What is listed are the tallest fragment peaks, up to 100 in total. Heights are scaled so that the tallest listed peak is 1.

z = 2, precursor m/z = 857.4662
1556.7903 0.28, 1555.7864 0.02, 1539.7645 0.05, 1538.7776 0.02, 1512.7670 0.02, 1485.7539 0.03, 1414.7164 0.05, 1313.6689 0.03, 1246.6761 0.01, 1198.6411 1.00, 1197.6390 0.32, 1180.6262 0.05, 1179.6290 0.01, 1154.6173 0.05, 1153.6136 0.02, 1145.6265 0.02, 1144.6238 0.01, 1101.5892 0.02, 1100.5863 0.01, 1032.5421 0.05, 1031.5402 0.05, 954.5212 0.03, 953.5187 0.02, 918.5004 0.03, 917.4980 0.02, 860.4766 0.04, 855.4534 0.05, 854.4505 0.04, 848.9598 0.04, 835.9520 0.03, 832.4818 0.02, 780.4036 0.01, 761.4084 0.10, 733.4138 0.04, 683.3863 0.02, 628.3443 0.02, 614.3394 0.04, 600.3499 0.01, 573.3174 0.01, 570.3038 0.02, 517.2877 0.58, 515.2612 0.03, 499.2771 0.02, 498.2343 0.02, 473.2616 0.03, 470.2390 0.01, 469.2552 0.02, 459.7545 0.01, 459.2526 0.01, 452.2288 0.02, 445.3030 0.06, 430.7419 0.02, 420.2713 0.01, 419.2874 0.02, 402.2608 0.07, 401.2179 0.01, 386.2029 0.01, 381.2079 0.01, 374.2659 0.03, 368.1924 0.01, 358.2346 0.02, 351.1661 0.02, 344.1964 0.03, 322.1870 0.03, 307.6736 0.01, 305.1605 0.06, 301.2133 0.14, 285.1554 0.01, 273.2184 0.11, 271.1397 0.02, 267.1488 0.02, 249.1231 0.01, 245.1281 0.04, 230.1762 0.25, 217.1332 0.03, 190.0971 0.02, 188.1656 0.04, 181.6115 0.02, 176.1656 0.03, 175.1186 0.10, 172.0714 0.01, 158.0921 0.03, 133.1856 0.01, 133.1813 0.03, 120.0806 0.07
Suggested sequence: (+229.16)-ATDPFVGNLTFFR
Confidence: 99%
Modifications: a TMT 6/10/11-plex tag on the N-terminus; Formula: C78[13C]4H121N18[15N]O21; Calculated monoisotopic mass: 1712.9089 Da; Error: +5.2 ppm; Explained intensity: 49%; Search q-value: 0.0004; From protein: Elongation factor G (fusA, P0A6N0); Location: 325-337; Species: Escherichia coli; Precursor neutral mass: 1712.918 Da
Peak identities: y1 +R = 175.1186, y2 +F = 322.1870, y3 +F = 469.2552, y4 +T = 570.3038, y5 +L = 683.3863, y7 +GN = 854.4505, y8 +V = 953.5187, y9 +F = 1100.5863, y10 +P = 1197.6390, b1 +(+229.16)-A = 301.2133, b2 +T = 402.2608, b3 +D = 517.2877, b4 +P = 614.3394, b5 +F = 761.4084, b6 +V = 860.4766, b7 +G = 917.4980, b8 +N = 1031.5402, b9 +L = 1144.6238, y1-NH3 = 158.0921, y2-NH3 = 305.1605, y3-NH3 = 452.2288, y6-NH3 = 780.4036, y10-H2O = 1179.6290, y10-NH3 = 1180.6262, b3-H2O = 499.2771, a2 = 374.2659, a5 = 733.4138, a6 = 832.4818, prec-NH3²⁺ = 848.9598, int GN = 172.0714, int PF-CO = 217.1332, int PF = 245.1281, int TF = 249.1231, int VGN = 271.1397, int GNL = 285.1554, int PFV = 344.1964, int GNLT = 386.2029, int PFVG = 401.2179, int PFVGN = 515.2612, int PFVGNL = 628.3443, F immonium = 120.0806, y7 13C = 855.4534, b7 13C = 918.5004, b8 13C = 1032.5421

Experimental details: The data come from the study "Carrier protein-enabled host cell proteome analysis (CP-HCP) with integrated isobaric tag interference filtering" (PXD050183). The sample analysed here came from Escherichia coli. The study tests how a high-abundance recombinant protein (BSA) interferes with quantification of E. coli host cell proteins in TMT-multiplexed carrier-proteome experiments. It compares MS2 and MS3 (SPS with real-time search) acquisition methods and introduces an interference detection channel to flag co-isolation and co-fragmentation. Experimental condition: strain: DH5-alpha; material: cell lysate digest; medium: LB broth. The protease here was trypsin. Instrument used: Orbitrap Fusion. Fragmentation used: HCD.